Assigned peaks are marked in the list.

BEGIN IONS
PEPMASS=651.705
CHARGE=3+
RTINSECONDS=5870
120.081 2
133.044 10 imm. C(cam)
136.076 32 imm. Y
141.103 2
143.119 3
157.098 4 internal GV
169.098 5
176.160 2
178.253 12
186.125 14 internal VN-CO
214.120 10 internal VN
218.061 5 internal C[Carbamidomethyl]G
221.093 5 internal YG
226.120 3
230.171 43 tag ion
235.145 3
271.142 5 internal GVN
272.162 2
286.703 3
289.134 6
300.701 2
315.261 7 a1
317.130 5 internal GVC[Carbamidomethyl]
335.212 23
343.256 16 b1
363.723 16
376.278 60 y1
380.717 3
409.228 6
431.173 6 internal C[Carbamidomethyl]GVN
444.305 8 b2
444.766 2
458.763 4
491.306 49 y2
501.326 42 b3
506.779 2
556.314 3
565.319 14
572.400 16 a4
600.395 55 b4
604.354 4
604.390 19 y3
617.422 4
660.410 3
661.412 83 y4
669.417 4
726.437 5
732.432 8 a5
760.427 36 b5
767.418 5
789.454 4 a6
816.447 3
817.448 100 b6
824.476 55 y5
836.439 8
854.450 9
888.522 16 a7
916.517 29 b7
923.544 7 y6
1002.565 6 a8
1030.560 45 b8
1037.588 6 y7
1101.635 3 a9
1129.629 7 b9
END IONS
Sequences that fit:
- [TMT6plex]-ITGVC[Carbamidomethyl]GVNVYGLDK[TMT6plex] (almost certain)
Modifications: a TMT 6/10/11-plex tag on the N-terminus, carbamidomethylation on C5 and a TMT 6/10/11-plex tag on K14 | Calculated monoisotopic mass: 1952.0807 Da | Cleavages seen: 13 of 13 | From protein: Radical SAM domain protein (Dhaf_4178, B8FTU4) | Neutral mass: 1952.093 Da | Stretches of unproven order: none

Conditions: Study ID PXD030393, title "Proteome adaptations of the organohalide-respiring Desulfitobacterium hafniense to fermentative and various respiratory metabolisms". Taxon: Desulfitobacterium hafniense DCB-2. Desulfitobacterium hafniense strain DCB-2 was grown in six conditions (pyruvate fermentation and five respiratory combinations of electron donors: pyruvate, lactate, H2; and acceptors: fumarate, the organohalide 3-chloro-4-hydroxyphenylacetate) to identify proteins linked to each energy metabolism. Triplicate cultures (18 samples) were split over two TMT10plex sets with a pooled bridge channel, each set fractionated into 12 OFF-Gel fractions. Proteolytic enzyme: trypsin. Tandem mass spectra were obtained on Orbitrap Fusion Lumos by means of HCD fragmentation.